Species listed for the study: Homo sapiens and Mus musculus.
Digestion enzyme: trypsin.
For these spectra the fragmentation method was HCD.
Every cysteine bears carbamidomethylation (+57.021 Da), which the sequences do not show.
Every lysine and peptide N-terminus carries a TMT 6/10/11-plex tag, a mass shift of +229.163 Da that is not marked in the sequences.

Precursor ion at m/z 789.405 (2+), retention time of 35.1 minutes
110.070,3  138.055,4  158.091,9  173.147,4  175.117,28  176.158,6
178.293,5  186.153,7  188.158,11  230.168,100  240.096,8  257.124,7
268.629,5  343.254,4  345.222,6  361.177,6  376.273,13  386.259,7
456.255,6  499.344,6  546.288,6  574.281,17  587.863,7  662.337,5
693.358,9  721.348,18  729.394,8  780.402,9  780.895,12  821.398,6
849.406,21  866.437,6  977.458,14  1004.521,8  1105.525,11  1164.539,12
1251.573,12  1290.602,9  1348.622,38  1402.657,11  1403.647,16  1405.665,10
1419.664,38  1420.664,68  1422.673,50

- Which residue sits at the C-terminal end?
  That is arginine (R).

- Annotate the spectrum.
  y1 +R (175.117), y3 +GL (345.222), y6 +QQQ (729.394), y8 +FQ (1004.521), y9 +C (1164.539), y10 +S (1251.573), b3 +PSC (574.281), b4 +F (721.348), b5 +Q (849.406), b6 +Q (977.458), b7 +Q (1105.525), b9 +QG (1290.602), y1-17 (158.091), y4-17 (456.255), a2 (386.259), a3 (546.288), a4 (693.358), precursor-18(2+) (780.402), precursor-17(2+) (780.895), whole tag (230.168)

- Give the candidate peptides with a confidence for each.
  1. PSCFQQQQGLR 99%

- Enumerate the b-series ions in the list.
  b3, b4, b5, b6, b7 and b9.